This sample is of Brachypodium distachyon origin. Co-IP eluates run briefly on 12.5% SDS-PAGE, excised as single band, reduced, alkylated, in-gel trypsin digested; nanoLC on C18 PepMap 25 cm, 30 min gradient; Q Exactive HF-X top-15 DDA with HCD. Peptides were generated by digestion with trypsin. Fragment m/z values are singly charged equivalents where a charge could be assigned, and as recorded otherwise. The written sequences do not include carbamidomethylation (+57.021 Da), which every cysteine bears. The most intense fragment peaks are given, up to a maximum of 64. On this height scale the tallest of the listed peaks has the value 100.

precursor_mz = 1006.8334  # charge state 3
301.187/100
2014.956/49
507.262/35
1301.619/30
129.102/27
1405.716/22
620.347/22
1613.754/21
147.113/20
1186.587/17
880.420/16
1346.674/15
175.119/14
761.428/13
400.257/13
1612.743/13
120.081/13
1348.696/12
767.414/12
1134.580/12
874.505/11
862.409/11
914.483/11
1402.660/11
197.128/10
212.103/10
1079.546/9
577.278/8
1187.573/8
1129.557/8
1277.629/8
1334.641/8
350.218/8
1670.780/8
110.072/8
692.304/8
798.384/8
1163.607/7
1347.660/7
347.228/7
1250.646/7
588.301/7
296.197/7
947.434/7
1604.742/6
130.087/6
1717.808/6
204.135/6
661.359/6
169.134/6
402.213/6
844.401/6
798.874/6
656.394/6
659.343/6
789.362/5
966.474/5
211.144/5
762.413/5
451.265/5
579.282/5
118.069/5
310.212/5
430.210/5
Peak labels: imm. H 110.072 | imm. F 120.081 | y1-H2O 129.102 | y1-NH3 130.087 | y1 147.113 | internal-PN 212.103 | y3 347.228 | b3 350.218 | b4 451.265 | y4 507.262 | y5 620.347 | b8 761.428 | y6 767.414 | y14-H2O++ 798.384 | y14-NH3++ 798.874 | y16-H2O++ 862.409 | b9 874.505 | y7 914.483 | y9 1129.557 | b12 1163.607 | y10 1186.587 | y11 1301.619 | b14 1348.696 | y12 1402.660 | b15 1405.716 | y14 1613.754 | y15 1670.780
Matches:
1. LVHTGPGVLSMANAGPNTN[Deamidated]GSQFFICTVK (prob. 0.95)
Modifications: deamidation on N19 | Elemental formula: C132H208N36O41S2 | Source protein: Peptidyl-prolyl cis-trans isomerase (LOC100840120, I1HN82) | Position in protein: 164-192 | Protein's organism: Brachypodium distachyon | Neutral mass: 3017.478 Da | Order not shown by the fragments: L1-H3, G5-V8, S10-A12, N13-A14, P16-N17, S21-Q22, T27-V28